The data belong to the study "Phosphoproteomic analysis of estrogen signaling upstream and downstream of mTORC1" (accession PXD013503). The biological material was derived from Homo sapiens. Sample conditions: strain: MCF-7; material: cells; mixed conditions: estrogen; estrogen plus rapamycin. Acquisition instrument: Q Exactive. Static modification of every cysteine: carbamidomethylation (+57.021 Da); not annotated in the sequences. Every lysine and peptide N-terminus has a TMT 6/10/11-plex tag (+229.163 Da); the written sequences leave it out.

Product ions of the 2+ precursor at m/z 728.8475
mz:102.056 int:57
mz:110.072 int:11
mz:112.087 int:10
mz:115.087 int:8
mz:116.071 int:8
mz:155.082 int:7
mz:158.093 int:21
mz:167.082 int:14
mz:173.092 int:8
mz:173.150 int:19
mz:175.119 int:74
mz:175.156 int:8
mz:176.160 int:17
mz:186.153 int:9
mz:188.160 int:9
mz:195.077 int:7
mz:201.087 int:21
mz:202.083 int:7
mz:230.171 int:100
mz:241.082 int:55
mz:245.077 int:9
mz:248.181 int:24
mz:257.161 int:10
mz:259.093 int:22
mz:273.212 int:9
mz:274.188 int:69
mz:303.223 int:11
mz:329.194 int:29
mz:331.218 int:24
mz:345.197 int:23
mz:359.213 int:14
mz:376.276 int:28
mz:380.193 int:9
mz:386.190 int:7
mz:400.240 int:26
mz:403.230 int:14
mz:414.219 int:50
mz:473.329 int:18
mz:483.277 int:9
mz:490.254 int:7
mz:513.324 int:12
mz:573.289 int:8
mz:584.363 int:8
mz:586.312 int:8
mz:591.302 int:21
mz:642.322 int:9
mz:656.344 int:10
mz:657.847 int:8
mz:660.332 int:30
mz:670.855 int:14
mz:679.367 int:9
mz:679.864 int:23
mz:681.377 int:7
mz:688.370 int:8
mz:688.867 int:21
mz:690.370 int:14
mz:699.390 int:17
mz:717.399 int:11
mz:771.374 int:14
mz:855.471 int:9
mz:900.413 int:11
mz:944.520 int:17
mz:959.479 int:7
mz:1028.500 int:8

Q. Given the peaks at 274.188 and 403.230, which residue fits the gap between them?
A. The observed gap, 129.042, agrees with the residue mass of glutamate (E), 129.043.

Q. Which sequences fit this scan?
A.
- TS[Phospho]LADQEEVR (confidence 0.99)

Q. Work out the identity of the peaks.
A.
102.056 E immonium
112.087 R-NH3 immonium
158.093 y1-NH3
175.119 y1
230.171 whole tag
257.161 y2-NH3
274.188 y2
303.223 a1
331.218 b1
400.240 b2-H3PO4
403.230 y3
513.324 b3-H3PO4
584.363 b4-H3PO4
642.322 y5-H2O
660.332 y5
679.864 precursor-H3PO4^2
699.390 b5-H3PO4
959.479 y8
1028.500 y9-H3PO4

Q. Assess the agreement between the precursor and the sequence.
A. Since the calculated m/z is 728.8477, the error works out to -0.3 ppm.

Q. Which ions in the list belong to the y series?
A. y1, y2, y3, y5 and y8.

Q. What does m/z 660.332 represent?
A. m/z 660.332 is due to y5, that is, the last 5 residues (QEEVR), charge 1+.